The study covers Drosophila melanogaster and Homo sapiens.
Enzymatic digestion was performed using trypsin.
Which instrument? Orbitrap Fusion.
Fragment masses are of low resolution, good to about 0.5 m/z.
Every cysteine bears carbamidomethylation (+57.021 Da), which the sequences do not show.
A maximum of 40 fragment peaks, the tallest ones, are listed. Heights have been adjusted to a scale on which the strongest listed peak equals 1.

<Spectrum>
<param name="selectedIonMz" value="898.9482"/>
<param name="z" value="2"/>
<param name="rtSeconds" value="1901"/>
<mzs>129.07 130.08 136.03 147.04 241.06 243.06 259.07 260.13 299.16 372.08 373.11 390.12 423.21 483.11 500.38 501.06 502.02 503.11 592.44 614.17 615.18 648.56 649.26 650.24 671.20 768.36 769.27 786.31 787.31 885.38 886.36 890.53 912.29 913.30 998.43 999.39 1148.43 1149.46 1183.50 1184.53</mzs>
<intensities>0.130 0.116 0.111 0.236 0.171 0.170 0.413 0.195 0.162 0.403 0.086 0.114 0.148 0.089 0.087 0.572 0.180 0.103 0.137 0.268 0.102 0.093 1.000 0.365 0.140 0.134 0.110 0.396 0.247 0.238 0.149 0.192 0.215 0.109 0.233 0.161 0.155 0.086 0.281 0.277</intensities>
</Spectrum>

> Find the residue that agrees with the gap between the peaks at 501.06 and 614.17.
Peak-to-peak difference 113.11; matches leucine or isoleucine (L/I), residue mass 113.08.

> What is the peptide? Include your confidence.
[Gln->pyro-Glu]-QMEELGQLVHPEYLK (near certain)

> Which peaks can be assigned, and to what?
147.04 = y1+; 260.13 = y2+; 423.21 = y3+; 649.26 = y5+; 786.31 = y6+; 885.38 = y7+; 998.43 = y8+; 1183.50 = y10+; 592.44 = y10++; 372.08 = b3+; 501.06 = b4+; 614.17 = b5+; 671.20 = b6+; 912.29 = b8+; 1148.43 = b10+; 129.07 = y1-H2O+; 768.36 = y6-H2O+; 483.11 = b4-H2O+; 243.06 = b2+ or y2-NH3+; 136.03 = immonium Y; 373.11 = b3+ 13C; 502.02 = b4+ 13C; 615.18 = b5+ 13C; 650.24 = y5+ 13C; 787.31 = y6+ 13C; 886.36 = y7+ 13C; 913.30 = b8+ 13C; 999.39 = y8+ 13C; 1149.46 = b10+ 13C

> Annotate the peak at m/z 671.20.
The peak at m/z 671.20 is b6+: the first 6 residues (QMEELG), charge 1+.

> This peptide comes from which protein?
RE74901p (CG14220, Q8MS11, Drosophila melanogaster), residues 75 to 89; it is shared, with other genes numbering 1.

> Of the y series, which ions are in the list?
y1, y2, y3, y5, y6, y7, y8 and y10.